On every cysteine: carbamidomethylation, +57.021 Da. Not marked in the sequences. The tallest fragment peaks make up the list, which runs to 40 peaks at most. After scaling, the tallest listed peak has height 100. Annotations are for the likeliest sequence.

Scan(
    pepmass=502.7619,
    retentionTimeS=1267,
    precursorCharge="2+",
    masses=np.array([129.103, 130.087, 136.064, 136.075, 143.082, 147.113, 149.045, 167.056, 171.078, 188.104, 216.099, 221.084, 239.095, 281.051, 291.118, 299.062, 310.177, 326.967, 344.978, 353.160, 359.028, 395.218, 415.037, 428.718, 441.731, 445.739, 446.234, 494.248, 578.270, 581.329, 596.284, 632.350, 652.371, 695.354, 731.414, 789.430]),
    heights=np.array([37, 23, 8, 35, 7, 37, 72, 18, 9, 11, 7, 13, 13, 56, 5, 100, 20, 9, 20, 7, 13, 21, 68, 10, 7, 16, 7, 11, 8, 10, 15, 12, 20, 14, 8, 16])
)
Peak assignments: 147.113 = y1; 129.103 = y1-18; 136.075 = immonium Y; 130.087 = y1-17; 395.218 = y7^2; 310.177 = y2; 652.371 = y6; 789.430 = y7; 445.739 = y8^2; 596.284 = b6; 695.354 = b7; 494.248 = precursor-17^2; 188.104 = a2; 581.329 = y5; 578.270 = b6-18; 353.160 = b3; 216.099 = b2
Match: NTHATAVYK (near certain, 99%)
Modifications: none | Molecular formula: C44H69N13O14 | Monoisotopic mass: 1003.5087 Da | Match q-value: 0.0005 | From protein: Probable alpha-galactosidase A (aglA, Q2UT06) | Organism: Aspergillus oryzae | Peptide ends: one end was not made by the enzyme | Residues the ladder does not order: T5-A6

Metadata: The study's record names Lathyrus oleraceus and Aspergillus oryzae RIB40. The sample: material: aqueous extract of colonized pea; time: 7 days; medium: whole yellow pea (solid-state fermentation). The protease here was trypsin. Instrument | Orbitrap Exploris 480.